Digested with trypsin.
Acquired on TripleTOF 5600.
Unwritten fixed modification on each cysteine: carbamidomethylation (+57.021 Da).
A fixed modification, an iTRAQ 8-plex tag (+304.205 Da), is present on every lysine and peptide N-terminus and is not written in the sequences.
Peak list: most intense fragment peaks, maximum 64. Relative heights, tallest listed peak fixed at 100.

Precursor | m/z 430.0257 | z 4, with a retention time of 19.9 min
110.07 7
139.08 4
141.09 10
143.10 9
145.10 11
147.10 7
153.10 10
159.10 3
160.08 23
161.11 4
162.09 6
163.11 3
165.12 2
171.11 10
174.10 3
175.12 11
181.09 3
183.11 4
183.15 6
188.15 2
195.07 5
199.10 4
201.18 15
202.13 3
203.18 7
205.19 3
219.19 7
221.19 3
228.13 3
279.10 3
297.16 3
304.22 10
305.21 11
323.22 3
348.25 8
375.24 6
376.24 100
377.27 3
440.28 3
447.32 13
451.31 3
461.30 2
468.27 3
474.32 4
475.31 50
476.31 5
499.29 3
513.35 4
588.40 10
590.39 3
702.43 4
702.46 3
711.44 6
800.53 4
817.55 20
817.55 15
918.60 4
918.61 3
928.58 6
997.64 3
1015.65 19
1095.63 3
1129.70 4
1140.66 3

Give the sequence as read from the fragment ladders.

In neutral form, the 4+ precursor at m/z 430.0257 has a mass of 1716.074 Da.

Beginning at water plus a proton (19.018), read the y ions from the C-terminus:
y1 175.12: +156.10 = R
y? 817.55: +642.43 = an unassigned stretch
y? 918.61: +101.06 = T
y? 1015.65: +97.04 = P
y? 1129.70: +114.05 = N
MH+ minus the last y ion: 587.38 = an unassigned stretch

Series: b; read from: N-terminus; start: a proton (1.007):
b1 376.24: +375.23 = A with the terminal +304.21
b2 475.31: +99.07 = V
b3 588.40: +113.09 = L/I
b4 702.43: +114.03 = N

Together the steps give AVLNPT(642.43 Da)R, with each open stretch written as its mass. Leu and Ile weigh the same, so both are written L.

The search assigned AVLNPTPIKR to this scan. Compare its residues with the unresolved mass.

642.43: PIK[iTRAQ8plex], 642.437 by calculation
Peptide mass: 1716.087 Da (calculated).

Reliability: almost certain
Assigned peaks: 376.24 [b1], 475.31 [b2], 1015.65 [y6], 817.55 [y4], 447.32 [a2], 175.12 [y1], 305.21 [intact tag], 588.40 [b3], 348.25 [a1], 1129.70 [y7], 702.43 [b4], 800.53 [y4-NH3], 997.64 [y6-H2O], 590.39 [y2-NH3], 918.61 [y5], 228.13 [internal-LN]